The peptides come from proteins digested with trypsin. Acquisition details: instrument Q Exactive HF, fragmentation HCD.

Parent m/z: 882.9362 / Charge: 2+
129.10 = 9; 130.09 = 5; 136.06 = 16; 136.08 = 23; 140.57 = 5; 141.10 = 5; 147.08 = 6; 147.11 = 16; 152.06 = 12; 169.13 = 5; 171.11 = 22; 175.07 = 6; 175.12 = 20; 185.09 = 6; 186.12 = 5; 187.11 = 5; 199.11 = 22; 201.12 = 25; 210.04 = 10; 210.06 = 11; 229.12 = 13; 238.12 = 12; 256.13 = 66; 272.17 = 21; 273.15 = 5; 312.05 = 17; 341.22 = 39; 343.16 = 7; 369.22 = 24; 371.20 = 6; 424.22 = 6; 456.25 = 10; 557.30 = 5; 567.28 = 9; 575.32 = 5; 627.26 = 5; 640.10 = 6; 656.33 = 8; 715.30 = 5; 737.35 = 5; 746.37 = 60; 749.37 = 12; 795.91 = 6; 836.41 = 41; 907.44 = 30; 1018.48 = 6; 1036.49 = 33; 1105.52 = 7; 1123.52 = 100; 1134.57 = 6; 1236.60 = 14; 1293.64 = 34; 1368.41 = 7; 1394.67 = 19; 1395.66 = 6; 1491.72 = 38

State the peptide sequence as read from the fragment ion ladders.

For precursor m/z 882.9362 and charge 2+: neutral mass 1763.858 Da.

y ladder (C-terminus first), start = water + proton (19.018):
y1 175.12: +156.10 = R
y2 272.17: +97.05 = P
y 575.32: +303.15 = a gap, perhaps F + R, or M(+15.99) + R
y 749.37: +174.05 = possibly S + S
y 836.41: +87.04 = S
y 907.44: +71.03 = A
y 1036.49: +129.05 = E
y 1123.52: +87.03 = S
y 1236.60: +113.08 = L/I
y 1293.64: +57.04 = G
y 1394.67: +101.03 = T
y 1491.72: +97.05 = P
MH+ - last y ion: 273.15 = unidentified residues

Starting from a proton (1.007), the b series reads from the N-terminus:
b2 175.07: +174.06 = possibly S + S
b4 371.20: +196.13 = a gap, perhaps P + V

Joining the ladders at b 175.07 and y 1491.72: 99.08 = V

Together the steps give [174.06]VPTGLSEAS[174.05][303.15]PR, with each open stretch written as its mass. Read L as L or I.

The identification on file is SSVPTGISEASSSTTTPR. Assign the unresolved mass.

Gap 174.06 -> SS (174.064)
Gap 174.05 -> SS (174.064)
Gap 303.15 -> TTT (303.143)
Its calculated mass is 1763.854 Da, and the precursor gives 1763.858.

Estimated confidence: 0.99
Fragment assignments: y11+ at 1123.52 | b3-H2O+ at 256.13 | y15++ at 746.37 | y8+ at 836.41 | y15+ at 1491.72 | y13+ at 1293.64 | y10+ at 1036.49 | y9+ at 907.44 | internal IS at 201.12 | internal GI at 171.11 | internal PT at 199.11 | y2+ at 272.17 | y1+ at 175.12 | y14+ at 1394.67 | y12+ at 1236.60 | y7+ at 749.37 | internal PTGIS at 456.25 | y11-H2O+ at 1105.52 | b2+ at 175.07 | y16++ at 795.91 | b4+ at 371.20 | y10-H2O+ at 1018.48 | a2+ at 147.08 | internal SV at 187.11 | y5+ at 575.32 | y15-H2O++ at 737.35 | y5-H2O+ at 557.30